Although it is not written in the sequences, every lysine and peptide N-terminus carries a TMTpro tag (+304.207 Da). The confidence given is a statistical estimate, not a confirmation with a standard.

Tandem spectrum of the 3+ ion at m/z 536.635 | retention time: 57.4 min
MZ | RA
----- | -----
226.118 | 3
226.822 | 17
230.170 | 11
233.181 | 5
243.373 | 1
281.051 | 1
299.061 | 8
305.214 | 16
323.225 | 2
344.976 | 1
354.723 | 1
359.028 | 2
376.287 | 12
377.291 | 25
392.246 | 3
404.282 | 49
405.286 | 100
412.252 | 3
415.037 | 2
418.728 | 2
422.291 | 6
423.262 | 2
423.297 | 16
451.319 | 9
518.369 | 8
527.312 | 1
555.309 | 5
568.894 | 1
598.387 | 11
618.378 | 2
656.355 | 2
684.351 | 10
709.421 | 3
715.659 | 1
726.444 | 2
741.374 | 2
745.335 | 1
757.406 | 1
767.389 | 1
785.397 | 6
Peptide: SYETPQFK [0.99]
Modifications: only the fixed ones; Elemental formula: C62[13C]14H116N12[15N]4O21; Intensity explained: 21%; Backbone bonds with an ion: 7 of 7; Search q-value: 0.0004; From protein: Probable Enterochelin esterase (Bd1622, Q6MMK6); Residues: 12-19; Protein's organism: Bdellovibrio bacteriovorus
Ion assignments: 305.214 -> whole tag, 392.246 -> b1, 412.252 -> y4^2, 451.319 -> y1, 527.312 -> a2, 555.309 -> b2, 598.387 -> y2, 656.355 -> a3, 684.351 -> b3, 709.421 -> y3-17, 726.444 -> y3, 757.406 -> a4, 767.389 -> b4-18, 785.397 -> b4

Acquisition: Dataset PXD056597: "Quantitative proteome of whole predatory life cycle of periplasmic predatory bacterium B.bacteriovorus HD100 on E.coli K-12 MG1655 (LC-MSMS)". The sample comes from Bdellovibrio bacteriovorus HD100. Experimental condition: strain: HD100 and K-12 MG1655; material: cell pellet; genotype: wild type; medium: Ca/HEPES buffer. Enzyme used for proteolysis: trypsin. Instrument used: Orbitrap Fusion Lumos.